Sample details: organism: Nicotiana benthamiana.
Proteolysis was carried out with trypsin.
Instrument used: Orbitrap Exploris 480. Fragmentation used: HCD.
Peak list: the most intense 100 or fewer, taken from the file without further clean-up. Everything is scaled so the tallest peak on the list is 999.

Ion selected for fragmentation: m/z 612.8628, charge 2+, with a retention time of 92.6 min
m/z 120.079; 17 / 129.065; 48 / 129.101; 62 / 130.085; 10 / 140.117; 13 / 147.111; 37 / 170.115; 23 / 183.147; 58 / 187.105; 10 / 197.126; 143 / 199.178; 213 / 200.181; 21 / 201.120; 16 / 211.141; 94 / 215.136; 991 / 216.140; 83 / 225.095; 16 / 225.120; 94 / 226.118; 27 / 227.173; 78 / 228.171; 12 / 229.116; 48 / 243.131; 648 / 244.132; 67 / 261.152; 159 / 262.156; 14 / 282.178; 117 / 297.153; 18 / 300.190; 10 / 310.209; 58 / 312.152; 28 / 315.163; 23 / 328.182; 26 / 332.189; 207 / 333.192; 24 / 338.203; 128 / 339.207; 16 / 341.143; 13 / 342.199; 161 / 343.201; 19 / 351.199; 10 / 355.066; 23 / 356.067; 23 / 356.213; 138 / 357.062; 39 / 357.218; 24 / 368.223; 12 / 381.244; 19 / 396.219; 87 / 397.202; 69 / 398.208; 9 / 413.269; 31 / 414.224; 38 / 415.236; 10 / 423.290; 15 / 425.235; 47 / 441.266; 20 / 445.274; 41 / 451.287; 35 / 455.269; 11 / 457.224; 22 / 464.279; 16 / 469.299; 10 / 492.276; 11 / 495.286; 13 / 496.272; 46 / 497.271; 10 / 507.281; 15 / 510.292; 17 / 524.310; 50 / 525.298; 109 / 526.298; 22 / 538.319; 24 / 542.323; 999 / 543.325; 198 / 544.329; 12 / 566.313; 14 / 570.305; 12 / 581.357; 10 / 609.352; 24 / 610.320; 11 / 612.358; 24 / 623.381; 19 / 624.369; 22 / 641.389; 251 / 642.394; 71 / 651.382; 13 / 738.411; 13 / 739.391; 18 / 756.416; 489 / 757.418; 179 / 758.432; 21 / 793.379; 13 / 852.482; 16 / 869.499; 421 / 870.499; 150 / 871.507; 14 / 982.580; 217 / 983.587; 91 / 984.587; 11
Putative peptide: EIIIDVPLANK
How sure: 99%
Molecular formula: C56H97N13O17
Calculated monoisotopic mass: 1223.7125 Da
Precursor error: -1.2 ppm
Backbone bonds with an ion: 9 of 10
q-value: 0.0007
Precursor neutral mass: 1223.711 Da
Residues the ladder does not order: E1-I2
What each peak is: 147.11 y1+ | 261.15 y2+ | 332.19 y3+ | 445.27 y4+ | 542.32 y5+ | 641.39 y6+ | 756.42 y7+ | 869.50 y8+ | 982.58 y9+ | 243.13 b2+ | 356.21 b3+ | 469.30 b4+ | 129.10 y1-H2O+ | 130.09 y1-NH3+ | 315.16 y3-NH3+ | 525.30 y5-NH3+ | 624.37 y6-NH3+ | 738.41 y7-H2O+ | 739.39 y7-NH3+ | 225.12 b2-H2O+ | 338.20 b3-H2O+ | 451.29 b4-H2O+ | 566.31 b5-H2O+ | 215.14 a2+ | 183.15 int(PL-CO) | 197.13 int(VP) | 199.18 int(II-CO) | 201.12 int(ID-CO) | 211.14 int(PL) | 227.17 int(II) | 229.12 int(ID) | 282.18 int(PLA) | 310.21 int(VPL) | 312.15 int(DVP) | 328.18 int(IDV) | 342.20 int(IID) | 381.24 int(VPLA) | 396.22 int(PLAN) | 425.24 int(IDVP) | 441.27 int(IIDV) | 200.18 int(II-CO) iso1 | 216.14 a2+ iso1 | 244.13 b2+ iso1 | 262.16 y2+ iso1 | 333.19 y3+ iso1 | 339.21 b3-H2O+ iso1 | 343.20 int(IID) iso1 | 357.22 b3+ iso1 | 526.30 y5-NH3+ iso1 | 543.33 y5+ iso1 | 544.33 y5+ iso2 | 642.39 y6+ iso1 | 757.42 y7+ iso1 | 870.50 y8+ iso1 | 871.51 y8+ iso2 | 983.59 y9+ iso1 | 984.59 y9+ iso2